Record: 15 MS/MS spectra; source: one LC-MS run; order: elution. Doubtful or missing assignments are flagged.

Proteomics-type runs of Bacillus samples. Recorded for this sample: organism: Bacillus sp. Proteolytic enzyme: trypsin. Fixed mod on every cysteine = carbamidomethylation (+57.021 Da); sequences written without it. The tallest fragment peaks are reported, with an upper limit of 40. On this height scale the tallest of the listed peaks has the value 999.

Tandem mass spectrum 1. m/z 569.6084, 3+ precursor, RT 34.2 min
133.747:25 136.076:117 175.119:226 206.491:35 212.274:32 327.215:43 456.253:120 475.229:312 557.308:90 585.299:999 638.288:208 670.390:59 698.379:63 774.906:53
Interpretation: RAVEELQNEYGQDR (99%)
Assigned peaks: imm(Y) 136.076; y1 175.119; b3 327.215; b4 456.253; y4 475.229; a5 557.308; b5 585.299; y5 638.288; a6 670.390; b6 698.379

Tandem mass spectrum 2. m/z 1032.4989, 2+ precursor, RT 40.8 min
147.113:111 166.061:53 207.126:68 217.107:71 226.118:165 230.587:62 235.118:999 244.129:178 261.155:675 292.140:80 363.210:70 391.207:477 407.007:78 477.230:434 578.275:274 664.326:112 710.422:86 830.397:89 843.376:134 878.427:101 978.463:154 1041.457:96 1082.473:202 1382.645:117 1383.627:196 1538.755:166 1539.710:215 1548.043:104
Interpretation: YKPHGVCLMTGEITSENK (90%)
Assigned peaks: y1 147.113; y2-17 244.129; y2 261.155; int(PHG) 292.140; int(PHGV) 391.207; y4 477.230; y5 578.275; int(PHGVCL) 664.326; y9 978.463; y12 1382.645

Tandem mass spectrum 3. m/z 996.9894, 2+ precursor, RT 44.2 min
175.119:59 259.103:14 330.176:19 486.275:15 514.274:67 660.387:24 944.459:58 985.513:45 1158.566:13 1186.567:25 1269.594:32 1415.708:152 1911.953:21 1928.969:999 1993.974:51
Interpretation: SGGGVRPGFEGGQM[+15.9949]PLFQR (90%)
Assigned peaks: y1 175.119; b4 259.103; b6 514.274; y5 660.387; b10 944.459; a13 1158.566; b13 1186.567; b14-64 1269.594; y13-64 1415.708

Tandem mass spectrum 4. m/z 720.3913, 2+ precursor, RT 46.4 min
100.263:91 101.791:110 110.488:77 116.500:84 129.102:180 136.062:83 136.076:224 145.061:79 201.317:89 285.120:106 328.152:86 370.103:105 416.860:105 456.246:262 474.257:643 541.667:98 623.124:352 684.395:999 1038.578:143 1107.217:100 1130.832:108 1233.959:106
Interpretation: SGASVSGPIPLPTEK (90%)
Assigned peaks: y1-18 129.102; b2 145.061; b4-18 285.120; int(PTE) 328.152; y4-18 456.246; y4 474.257; y6 684.395; y10 1038.578

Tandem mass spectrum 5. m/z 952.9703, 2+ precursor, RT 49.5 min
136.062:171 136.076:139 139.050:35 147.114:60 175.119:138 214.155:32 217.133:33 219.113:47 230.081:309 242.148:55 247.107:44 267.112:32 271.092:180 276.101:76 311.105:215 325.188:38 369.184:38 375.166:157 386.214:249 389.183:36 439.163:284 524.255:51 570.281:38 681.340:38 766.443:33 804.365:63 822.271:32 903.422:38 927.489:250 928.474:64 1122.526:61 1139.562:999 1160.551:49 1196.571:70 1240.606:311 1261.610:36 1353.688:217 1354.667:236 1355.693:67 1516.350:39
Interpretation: YM[+15.9949]QILTPDFVSAHPNR (99%)
Assigned peaks: imm(Y) 136.076; y1 175.119; int(QI-28) 214.155; int(QI) 242.148; b2-64 247.107; int(M[+15.9949]Q) 276.101; b2 311.105; y3-17 369.184; b3-64 375.166; y3 386.214; int(M[+15.9949]QI) 389.183; b3 439.163; y10^2+ 570.281; y6 681.340; y10-17 1122.526; y10 1139.562; y11 1240.606; y12 1353.688

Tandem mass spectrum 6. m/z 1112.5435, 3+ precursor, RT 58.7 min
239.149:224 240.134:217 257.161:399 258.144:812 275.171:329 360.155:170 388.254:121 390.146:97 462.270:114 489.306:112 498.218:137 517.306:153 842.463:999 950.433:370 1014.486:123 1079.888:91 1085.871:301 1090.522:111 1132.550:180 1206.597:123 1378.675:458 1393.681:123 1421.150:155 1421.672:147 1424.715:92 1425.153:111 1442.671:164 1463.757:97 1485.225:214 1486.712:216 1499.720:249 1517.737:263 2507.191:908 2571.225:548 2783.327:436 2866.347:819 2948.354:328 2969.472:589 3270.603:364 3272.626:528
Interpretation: EEAQRSGM[+15.9949]YYVNQRWLGGTLTNFETIQK (60%) / another sequence or form (40%)
Assigned peaks: y2-18 257.161; y2-17 258.144; y2 275.171; y3 388.254; y4 489.306; b16^2+ 1014.486; b22 2571.225; b24-64 2783.327; b25 2948.354

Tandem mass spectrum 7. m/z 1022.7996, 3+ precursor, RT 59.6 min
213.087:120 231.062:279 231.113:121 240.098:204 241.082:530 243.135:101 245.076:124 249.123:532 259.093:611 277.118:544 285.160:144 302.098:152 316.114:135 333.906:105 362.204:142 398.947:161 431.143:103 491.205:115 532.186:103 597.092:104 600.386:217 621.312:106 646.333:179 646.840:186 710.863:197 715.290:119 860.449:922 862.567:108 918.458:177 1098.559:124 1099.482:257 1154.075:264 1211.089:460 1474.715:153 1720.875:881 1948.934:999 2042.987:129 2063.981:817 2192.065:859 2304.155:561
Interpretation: DDAEDTDIKDNDWIECFNRNGVVVAR (90%)
Assigned peaks: b2 231.062; b3 302.098; int(DAE) 316.114; b4 431.143; y6 600.386; y11^2+ 646.333; y11^2+ isotope 646.840; y12^2+ 710.863; y14^2+ 860.449; y16 1948.934; y17 2063.981; y18 2192.065

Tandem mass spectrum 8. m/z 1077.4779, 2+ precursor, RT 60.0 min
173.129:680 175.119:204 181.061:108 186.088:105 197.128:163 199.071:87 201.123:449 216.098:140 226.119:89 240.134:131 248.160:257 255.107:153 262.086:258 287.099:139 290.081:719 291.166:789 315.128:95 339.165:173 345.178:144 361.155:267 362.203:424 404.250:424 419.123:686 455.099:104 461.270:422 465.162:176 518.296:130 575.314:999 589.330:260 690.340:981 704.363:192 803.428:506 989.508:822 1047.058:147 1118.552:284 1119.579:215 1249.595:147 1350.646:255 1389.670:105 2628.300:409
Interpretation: TVCEENATMEWIDGNIGSK (99%)
Assigned peaks: a2 173.129; int(NA) 186.088; b2 201.123; int(CE-28) 262.086; int(DGN) 287.099; int(CE) 290.081; y3 291.166; b3 361.155; y4 404.250; int(CEE) 419.123; y5 518.296; y6 575.314; y7 690.340; y8 803.428; y9 989.508; y10 1118.552; y11 1249.595; y12 1350.646

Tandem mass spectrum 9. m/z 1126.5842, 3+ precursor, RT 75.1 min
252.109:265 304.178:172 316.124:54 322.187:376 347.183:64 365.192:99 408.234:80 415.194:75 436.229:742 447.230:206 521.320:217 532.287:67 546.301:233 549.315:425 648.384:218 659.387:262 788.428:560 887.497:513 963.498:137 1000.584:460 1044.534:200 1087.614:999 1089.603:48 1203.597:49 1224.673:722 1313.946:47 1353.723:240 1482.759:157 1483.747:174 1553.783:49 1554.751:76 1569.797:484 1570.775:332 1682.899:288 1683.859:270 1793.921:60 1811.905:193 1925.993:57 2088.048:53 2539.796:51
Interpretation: IAHNIVSNNVLDYLELSEEHSLVEIVANSR (99%)
Assigned peaks: int(HN) 252.109; b3-18 304.178; int(SNN) 316.124; b3 322.187; int(HNI) 365.192; a4 408.234; int(VSNN) 415.194; b4 436.229; y4 447.230; a5 521.320; b5-17 532.287; y5 546.301; b5 549.315; b6 648.384; y6 659.387; y7 788.428; y8 887.497; b9 963.498; y9 1000.584; y18^2+ 1044.534; y10 1087.614; y11 1224.673; y12 1353.723; y13 1482.759; y14 1569.797; y15 1682.899; y16-18 1793.921; y16 1811.905; y18 2088.048

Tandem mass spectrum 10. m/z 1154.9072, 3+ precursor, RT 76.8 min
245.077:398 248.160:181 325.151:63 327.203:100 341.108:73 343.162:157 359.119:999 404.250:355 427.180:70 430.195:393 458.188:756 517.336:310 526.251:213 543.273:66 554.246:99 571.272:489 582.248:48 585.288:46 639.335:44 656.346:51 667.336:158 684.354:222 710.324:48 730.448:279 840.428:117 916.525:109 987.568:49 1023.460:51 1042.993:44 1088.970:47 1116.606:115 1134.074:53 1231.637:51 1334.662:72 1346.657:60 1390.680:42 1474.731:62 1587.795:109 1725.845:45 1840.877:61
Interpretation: DENVLLIGEDVAGGAAVDHLQDDEAWGGVLGVTK (90%)
Assigned peaks: b2 245.077; y2 248.160; int(ENV-18) 325.151; int(NVL) 327.203; b3-18 341.108; int(ENV) 343.162; b3 359.119; y4 404.250; a4 430.195; b4 458.188; y5 517.336; b5-17 554.246; b5 571.272; b6-17 667.336; b6 684.354; y8 730.448; y9 916.525; y10 987.568; y11 1116.606; y12 1231.637; y13 1346.657; y14 1474.731; y15 1587.795

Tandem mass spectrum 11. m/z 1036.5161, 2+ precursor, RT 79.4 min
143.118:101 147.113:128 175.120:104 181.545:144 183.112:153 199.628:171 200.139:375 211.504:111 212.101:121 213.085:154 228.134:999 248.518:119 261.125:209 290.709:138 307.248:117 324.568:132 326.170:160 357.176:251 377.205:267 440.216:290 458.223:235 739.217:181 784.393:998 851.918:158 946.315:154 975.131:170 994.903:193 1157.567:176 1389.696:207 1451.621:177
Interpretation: NLETLIDFVQDPYFTEK (90%)
Assigned peaks: y1 147.113; a2 200.139; int(DP) 213.085; b2 228.134; int(PY) 261.125; b3 357.176; y3 377.205; b4-18 440.216; b4 458.223; y6 784.393

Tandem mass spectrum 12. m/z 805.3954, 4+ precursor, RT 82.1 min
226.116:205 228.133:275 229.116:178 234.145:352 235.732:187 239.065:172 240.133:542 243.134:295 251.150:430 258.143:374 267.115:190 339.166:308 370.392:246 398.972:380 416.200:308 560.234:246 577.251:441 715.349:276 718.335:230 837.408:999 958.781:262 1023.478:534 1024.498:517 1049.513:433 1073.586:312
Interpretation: VGSANCRLFSLTEAVDFAEKWFINNDSK (60%) / another sequence or form (40%)
Assigned peaks: b3-18 226.116; y2 234.145; y5-17 560.234; y5 577.251; y7 837.408; y8 1023.478

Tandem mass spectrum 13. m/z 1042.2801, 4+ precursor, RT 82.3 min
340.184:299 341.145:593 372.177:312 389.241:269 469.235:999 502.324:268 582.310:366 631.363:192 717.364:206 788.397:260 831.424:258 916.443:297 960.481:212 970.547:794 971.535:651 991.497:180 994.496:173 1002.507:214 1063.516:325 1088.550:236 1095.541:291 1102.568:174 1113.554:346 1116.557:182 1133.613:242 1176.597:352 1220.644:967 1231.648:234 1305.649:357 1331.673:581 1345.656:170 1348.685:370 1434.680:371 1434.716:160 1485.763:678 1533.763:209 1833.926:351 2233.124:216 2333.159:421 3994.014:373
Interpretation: TAPAGDKTFAQFLEEVKTASLQAFEHQSYPLEELIEK (90%)
Assigned peaks: int(PLE) 340.184; int(PAGD) 341.145; int(LEE) 372.177; y3 389.241; y4 502.324; int(PLEEL) 582.310; y5 631.363; b10 960.481; y8 970.547; b19-18^2+ 994.496; b11 1088.550; y19^2+ 1116.557; y9 1133.613; y10 1220.644; b13-17 1331.673; b13 1348.685; y12 1485.763; b17 1833.926; y20 2333.159; y35 3994.014

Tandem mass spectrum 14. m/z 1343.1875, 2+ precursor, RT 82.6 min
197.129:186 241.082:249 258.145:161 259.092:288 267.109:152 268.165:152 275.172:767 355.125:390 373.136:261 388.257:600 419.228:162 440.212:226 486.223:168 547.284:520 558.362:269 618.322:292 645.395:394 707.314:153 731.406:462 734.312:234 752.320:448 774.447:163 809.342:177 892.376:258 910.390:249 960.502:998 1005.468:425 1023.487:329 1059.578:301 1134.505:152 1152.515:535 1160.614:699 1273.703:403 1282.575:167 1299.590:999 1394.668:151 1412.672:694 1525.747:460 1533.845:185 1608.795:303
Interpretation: EENIEHGTIEFIITVGEESGLIGAK (99%)
Assigned peaks: b2-18 241.082; y3-17 258.145; b2 259.092; int(EH) 267.109; y3 275.172; b3-18 355.125; b3 373.136; y4 388.257; b4 486.223; y6 558.362; y7 645.395; b6-18 734.312; b6 752.320; y8 774.447; b7 809.342; b8-18 892.376; b8 910.390; y10 960.502; b9-18 1005.468; b9 1023.487; y11 1059.578; b10-18 1134.505; b10 1152.515; y12 1160.614; y13 1273.703; b11-17 1282.575; b11 1299.590; b12-18 1394.668; b12 1412.672; b13 1525.747; y15 1533.845; b14-18 1608.795

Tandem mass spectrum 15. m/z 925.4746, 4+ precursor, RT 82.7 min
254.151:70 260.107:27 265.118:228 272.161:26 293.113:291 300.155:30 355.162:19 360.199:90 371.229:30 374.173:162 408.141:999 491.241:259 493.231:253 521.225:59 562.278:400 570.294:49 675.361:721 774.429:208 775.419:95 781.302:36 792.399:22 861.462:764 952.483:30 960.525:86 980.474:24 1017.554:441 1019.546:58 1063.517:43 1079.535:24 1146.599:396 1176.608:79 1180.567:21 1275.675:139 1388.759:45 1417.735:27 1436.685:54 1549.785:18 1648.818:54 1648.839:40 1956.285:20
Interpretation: YEDIPEFPVSTVEGHAGQLVLGTLEGVSVIAMQGR (90%)
Assigned peaks: int(LGT-18) 254.151; int(MQ) 260.107; a2 265.118; int(LGT) 272.161; b2 293.113; int(LEG) 300.155; y3 360.199; int(VLGT) 371.229; int(PEF) 374.173; b3 408.141; y4 491.241; a4 493.231; b4 521.225; y5 562.278; int(PEFPV) 570.294; y6 675.361; y7 774.429; y8 861.462; y9 960.525; y10 1017.554; y11 1146.599; y14 1417.735